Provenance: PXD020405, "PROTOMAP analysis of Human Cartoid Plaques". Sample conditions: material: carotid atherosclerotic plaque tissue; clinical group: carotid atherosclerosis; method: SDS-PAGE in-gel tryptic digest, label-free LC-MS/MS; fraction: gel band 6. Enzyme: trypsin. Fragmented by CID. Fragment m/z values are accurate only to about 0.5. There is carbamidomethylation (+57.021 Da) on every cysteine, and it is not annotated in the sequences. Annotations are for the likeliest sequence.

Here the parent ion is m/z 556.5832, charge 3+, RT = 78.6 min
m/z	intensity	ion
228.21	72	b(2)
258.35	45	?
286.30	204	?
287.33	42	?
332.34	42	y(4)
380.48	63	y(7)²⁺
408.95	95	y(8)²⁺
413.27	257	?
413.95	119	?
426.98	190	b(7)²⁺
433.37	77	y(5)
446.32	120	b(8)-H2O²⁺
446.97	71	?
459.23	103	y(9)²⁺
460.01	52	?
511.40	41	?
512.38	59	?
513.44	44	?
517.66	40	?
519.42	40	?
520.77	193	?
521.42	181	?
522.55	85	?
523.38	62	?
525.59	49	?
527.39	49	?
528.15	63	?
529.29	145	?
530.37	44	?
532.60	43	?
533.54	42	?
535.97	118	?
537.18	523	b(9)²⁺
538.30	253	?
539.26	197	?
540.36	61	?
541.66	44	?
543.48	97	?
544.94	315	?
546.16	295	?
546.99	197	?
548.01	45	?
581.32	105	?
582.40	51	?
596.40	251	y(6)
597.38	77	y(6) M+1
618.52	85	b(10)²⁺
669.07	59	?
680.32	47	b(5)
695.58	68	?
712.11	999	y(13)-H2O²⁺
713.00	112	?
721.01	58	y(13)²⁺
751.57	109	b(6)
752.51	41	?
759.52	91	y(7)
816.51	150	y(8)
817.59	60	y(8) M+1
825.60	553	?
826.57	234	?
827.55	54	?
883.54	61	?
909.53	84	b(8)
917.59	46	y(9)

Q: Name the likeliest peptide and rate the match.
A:
1. VQYECATGYYTAGGK | 99%

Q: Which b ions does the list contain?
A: b2, b5, b6, b7, b8, b9 and b10.